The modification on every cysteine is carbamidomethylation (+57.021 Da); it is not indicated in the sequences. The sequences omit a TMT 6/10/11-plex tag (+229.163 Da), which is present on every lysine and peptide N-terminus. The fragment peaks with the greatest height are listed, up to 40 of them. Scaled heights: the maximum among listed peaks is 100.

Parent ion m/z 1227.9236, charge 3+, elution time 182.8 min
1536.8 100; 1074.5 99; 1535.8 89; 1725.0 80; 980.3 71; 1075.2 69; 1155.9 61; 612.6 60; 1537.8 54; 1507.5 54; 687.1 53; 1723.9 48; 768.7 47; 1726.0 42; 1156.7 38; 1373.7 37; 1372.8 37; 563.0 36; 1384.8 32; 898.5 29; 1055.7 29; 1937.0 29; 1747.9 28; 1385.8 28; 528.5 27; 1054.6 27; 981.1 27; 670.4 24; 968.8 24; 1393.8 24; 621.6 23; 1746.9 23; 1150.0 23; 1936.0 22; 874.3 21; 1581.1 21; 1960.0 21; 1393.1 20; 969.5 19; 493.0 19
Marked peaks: [(670.4, "y5+"), (898.5, "y7+"), (1054.6, "y9+"), (1384.8, "y12+"), (1723.9, "y15+"), (1936.0, "y17+"), (968.8, "y17++"), (1074.5, "y19++"), (1155.9, "y20++"), (493.0, "b6++"), (1055.7, "b7+"), (528.5, "b7++"), (621.6, "b9++"), (1372.8, "b10+"), (687.1, "b10++"), (1535.8, "b11+"), (768.7, "b11++"), (1746.9, "b13+"), (874.3, "b13++"), (980.3, "b15++"), (1150.0, "b18++"), (1393.1, "b23++"), (1373.7, "b10+ iso1"), (1385.8, "y12+ iso1"), (1536.8, "b11+ iso1"), (1747.9, "b13+ iso1"), (1937.0, "y17+ iso1")]
Hits:
  TLCNHEASVMYPNPDPLETQTGVLDFYGQR [90%]
Modified residues: only the fixed ones; Molecular formula: C158[13C]4H246N41[15N]O52S2; Matched intensity: 66%; Protein's organism: Homo sapiens

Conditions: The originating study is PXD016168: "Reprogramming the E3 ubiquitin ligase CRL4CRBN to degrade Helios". Material from Homo sapiens was analysed. Sample details: run type: fraction series; strain: Jurkat; material: cells; health: T-cell acute lymphoblastic leukemia cell line; time: 4 hours; tmt channels: vehicle (DMSO) x3, ALV1 1 µM, ALV2 1 µM; fraction: 18. Digestion: trypsin. The instrument was Orbitrap Fusion Lumos, and the fragmentation method was CID. Fragment tolerance: 0.5 m/z.